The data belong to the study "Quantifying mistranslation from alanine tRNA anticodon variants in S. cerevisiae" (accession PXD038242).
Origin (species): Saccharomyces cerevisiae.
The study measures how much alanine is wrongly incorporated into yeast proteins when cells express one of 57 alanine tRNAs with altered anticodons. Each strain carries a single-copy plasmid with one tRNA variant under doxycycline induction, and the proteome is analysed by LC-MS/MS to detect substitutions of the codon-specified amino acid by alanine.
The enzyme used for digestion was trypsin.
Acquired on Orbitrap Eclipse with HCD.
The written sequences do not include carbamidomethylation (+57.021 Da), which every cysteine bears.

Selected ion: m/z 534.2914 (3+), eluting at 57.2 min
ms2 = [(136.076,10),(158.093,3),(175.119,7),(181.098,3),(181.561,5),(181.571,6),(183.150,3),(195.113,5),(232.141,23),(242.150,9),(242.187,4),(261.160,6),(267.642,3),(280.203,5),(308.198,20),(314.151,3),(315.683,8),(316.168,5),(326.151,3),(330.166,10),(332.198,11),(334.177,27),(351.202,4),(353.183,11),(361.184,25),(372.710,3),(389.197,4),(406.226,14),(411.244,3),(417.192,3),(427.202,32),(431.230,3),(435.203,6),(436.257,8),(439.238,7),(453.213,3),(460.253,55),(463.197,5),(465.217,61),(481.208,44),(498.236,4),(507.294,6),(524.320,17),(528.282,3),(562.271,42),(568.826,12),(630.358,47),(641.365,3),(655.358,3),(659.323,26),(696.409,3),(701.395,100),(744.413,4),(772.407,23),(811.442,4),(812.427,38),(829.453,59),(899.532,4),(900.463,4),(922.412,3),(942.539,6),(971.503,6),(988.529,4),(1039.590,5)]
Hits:
1. (+42.01)-YKMPPIQAK(+42.01)VEGR [40%]
2. YK(+42.01)MPPIQAK(+42.01)VEGR [20%]
Neutral mass: 1599.852 Da
Interpreted peaks (best match):
y1: 175.119
y2: 232.141
y3: 361.184
y3(2+): 181.098
y4: 460.253
y5: 630.358
y5(2+): 315.683
y6: 701.395
y6(2+): 351.202
y7: 829.453
y8: 942.539
y9: 1039.590
y10(2+): 568.826
b2: 334.177
b3: 465.217
b4: 562.271
b5: 659.323
b5(2+): 330.166
b6: 772.407
b7: 900.463
b8: 971.503
y1-17: 158.093
y7-18: 811.442
y7-17: 812.427
y7-18(2+): 406.226
b2-18: 316.168
a6: 744.413
p-18(3+): 528.282
int(PP): 195.113
int(IQ): 242.150
int(PPI): 308.198
int(MPP): 326.151
int(PPIQ): 436.257
int(MPPI): 439.238
int(PPIQA): 507.294
imm Y: 136.076